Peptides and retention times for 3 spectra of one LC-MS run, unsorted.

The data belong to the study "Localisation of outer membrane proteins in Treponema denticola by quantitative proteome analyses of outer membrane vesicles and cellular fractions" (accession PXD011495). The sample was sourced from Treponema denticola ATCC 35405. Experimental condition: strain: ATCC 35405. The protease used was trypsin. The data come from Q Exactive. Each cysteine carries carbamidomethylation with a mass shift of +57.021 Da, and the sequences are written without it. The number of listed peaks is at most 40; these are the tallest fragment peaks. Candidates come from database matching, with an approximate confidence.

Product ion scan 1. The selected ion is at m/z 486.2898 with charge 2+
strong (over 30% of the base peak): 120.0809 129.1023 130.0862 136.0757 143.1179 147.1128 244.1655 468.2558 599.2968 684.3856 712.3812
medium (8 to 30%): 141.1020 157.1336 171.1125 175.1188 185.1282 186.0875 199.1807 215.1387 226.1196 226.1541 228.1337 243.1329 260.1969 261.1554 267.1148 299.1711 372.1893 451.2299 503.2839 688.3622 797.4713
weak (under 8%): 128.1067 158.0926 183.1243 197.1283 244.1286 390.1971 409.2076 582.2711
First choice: (+26)-RAVDMLIK, 90%
Fragment matches:
| m/z | ion |
|---|---|
| 129.1023 | y1-H2O |
| 130.0862 | y1-NH3 |
| 143.1179 | int. AV-CO |
| 147.1128 | y1 |
| 171.1125 | int. AV |
| 183.1243 | b1 |
| 226.1196 | b4-NH3(2+) |
| 260.1969 | y2 |
| 451.2299 | b4-NH3 |
| 468.2558 | b4 |
| 582.2711 | b5-NH3 |
| 599.2968 | b5 |
| 684.3856 | a6 |
| 712.3812 | b6 |
Eluted at 56.1 min

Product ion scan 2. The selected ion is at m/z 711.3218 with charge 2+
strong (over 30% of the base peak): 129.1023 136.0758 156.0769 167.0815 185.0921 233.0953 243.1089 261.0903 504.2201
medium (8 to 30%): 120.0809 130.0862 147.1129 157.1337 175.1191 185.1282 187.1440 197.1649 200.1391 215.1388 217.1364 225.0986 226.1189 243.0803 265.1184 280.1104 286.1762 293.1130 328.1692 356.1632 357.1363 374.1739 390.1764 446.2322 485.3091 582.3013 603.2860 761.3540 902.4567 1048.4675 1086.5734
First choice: EMIATDSAVNFSH, 99%
Fragment matches:
| m/z | ion |
|---|---|
| 120.0809 | immonium F |
| 156.0769 | y1 |
| 157.1337 | int. IA-CO |
| 185.1282 | int. IA |
| 225.0986 | y2-H2O |
| 233.0953 | a2 |
| 243.0803 | b2-H2O |
| 243.1089 | y2 |
| 261.0903 | b2 |
| 286.1762 | int. IAT |
| 356.1632 | b3-H2O |
| 374.1739 | b3 |
| 390.1764 | y3 |
| 504.2201 | y4 |
| 603.2860 | y5 |
| 761.3540 | y7 |
| 1048.4675 | y10 |
Eluted at 57.5 min

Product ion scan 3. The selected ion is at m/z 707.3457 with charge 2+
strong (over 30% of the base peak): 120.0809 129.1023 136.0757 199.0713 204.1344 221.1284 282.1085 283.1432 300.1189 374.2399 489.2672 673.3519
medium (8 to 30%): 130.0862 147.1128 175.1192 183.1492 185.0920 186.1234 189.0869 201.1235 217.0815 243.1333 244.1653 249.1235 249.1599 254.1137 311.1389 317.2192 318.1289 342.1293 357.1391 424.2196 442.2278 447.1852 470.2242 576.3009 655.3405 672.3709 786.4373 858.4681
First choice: DTTFYLPSN(deam)GIGK, 99%
Fragment matches:
| m/z | ion |
|---|---|
| 120.0809 | immonium F |
| 129.1023 | y1-H2O |
| 130.0862 | y1-NH3 |
| 136.0757 | immonium Y |
| 147.1128 | y1 |
| 185.0920 | int. PS |
| 186.1234 | y2-H2O |
| 189.0869 | a2 |
| 199.0713 | b2-H2O |
| 204.1344 | y2 |
| 217.0815 | b2 |
| 221.1284 | int. TF-CO |
| 249.1235 | int. TF |
| 283.1432 | int. FY-CO |
| 300.1189 | b3-H2O |
| 311.1389 | int. FY |
| 317.2192 | y3 |
| 318.1289 | b3 |
| 357.1391 | int. PSN(deam)G |
| 374.2399 | y4 |
| 447.1852 | b4-H2O |
| 470.2242 | int. PSN(deam)GI |
| 489.2672 | y5 |
| 576.3009 | y6 |
| 655.3405 | y7-H2O |
| 673.3519 | y7 |
| 786.4373 | y8 |
Eluted at 72.5 min